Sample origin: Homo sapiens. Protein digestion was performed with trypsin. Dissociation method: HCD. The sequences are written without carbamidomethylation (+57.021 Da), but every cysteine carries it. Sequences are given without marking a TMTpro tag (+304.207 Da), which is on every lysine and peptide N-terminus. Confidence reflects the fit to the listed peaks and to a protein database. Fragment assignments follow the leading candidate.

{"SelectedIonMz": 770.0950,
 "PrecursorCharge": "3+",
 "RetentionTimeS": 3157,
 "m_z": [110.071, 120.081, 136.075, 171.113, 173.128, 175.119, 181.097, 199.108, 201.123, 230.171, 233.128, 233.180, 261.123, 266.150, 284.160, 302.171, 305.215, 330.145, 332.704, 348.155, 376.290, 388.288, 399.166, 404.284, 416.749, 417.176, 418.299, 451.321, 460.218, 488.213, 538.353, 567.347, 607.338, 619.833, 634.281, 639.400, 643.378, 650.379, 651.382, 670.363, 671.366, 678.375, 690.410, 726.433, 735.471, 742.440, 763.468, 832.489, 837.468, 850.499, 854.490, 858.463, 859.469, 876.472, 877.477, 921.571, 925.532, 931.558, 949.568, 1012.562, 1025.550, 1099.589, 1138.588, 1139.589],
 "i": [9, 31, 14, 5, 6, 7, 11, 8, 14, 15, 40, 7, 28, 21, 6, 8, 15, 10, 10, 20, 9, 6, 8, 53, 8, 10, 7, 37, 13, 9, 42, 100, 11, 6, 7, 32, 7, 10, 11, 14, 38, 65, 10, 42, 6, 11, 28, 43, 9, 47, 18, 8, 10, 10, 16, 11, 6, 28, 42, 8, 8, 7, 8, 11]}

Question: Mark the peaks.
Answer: y(1)+ = 451.321, y(2)+ = 538.353, y(3)+ = 639.400, y(4)+ = 726.433, y(5)+ = 854.490, y(6)+ = 925.532, y(7)+ = 1012.562, y(8)+ = 1099.589, b(1)+ = 404.284, b(2)+ = 567.347, b(4)+ = 763.468, b(5)+ = 850.499, b(6)+ = 949.568, y(5)-NH3+ = 837.468, b(5)-H2O+ = 832.489, b(6)-H2O+ = 931.558, a(1)+ = 376.290, a(4)+ = 735.471, a(6)+ = 921.571, internal YP-CO = 233.128, internal YP = 261.123, internal PVS-H2O = 266.150, internal PVS = 284.160, internal PYS-H2O = 330.145, internal PYS = 348.155, internal PYSSAQ = 634.281, immonium Y = 136.075, intact tag = 305.215

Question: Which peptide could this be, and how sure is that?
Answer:
  VYPVSVPYSSAQSTSK [99%]

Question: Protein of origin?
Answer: TGF-beta-activated kinase 1 and MAP3K7-binding protein 1 (TAB1, Q15750), residues 387 to 402.

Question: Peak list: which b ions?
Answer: b1, b2, b4, b5 and b6.

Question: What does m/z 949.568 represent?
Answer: The peak at m/z 949.568 is the ion b(6)+, which here means the first 6 residues (VYPVSV), charge 1+.

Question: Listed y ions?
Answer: y1, y2, y3, y4, y5, y6, y7 and y8.